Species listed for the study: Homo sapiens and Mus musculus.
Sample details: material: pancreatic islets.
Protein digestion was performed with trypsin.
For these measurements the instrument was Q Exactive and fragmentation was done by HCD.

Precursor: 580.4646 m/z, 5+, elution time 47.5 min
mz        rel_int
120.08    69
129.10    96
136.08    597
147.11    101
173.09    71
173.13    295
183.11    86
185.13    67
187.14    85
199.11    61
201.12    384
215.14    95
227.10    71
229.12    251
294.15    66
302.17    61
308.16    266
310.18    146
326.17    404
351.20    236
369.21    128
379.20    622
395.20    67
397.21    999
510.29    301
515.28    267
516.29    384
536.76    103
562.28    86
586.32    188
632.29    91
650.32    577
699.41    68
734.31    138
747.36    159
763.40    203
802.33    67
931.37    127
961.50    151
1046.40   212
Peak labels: y1-H2O 129.10; Imm-Y 136.08; y1 147.11; y9 2+ 536.76; y5 632.29; b14 2+ 734.31
Best hit: YGEGGHYHAHVDSGPVYPETIC(+57.02)SHTK, 0.60
Observed mass: 2897.287 Da